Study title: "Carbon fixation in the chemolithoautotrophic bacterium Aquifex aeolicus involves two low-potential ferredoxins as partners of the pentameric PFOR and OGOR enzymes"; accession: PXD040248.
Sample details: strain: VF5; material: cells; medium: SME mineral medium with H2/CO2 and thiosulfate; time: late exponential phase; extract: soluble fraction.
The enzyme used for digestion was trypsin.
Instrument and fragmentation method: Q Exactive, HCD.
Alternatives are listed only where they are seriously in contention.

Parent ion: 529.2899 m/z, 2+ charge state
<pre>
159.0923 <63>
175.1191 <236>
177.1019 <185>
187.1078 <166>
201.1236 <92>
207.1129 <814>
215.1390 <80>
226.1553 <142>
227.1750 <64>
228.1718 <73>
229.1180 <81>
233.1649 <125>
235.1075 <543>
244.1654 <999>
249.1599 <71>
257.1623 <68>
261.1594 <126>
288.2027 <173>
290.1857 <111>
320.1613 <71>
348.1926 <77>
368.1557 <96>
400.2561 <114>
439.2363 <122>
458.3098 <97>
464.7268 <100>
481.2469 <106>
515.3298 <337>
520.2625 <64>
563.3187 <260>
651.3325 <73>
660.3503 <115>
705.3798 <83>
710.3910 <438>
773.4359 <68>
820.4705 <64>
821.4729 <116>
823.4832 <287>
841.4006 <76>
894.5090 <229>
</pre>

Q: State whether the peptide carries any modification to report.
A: No modification to report.

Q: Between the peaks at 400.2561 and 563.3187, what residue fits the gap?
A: Peak-to-peak difference 163.0626; matches tyrosine (Y), residue mass 163.0633.

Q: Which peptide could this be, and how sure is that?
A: YAIFYGVPK
Probability: 95%

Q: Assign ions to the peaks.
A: a(2) 207.1129; y(2)-H2O 226.1553; int. IF-CO 233.1649; b(2) 235.1075; y(2) 244.1654; int. IF 261.1594; int. YGV 320.1613; b(3) 348.1926; y(4) 400.2561; int. IFYG 481.2469; y(5) 563.3187; y(6) 710.3910; y(8) 894.5090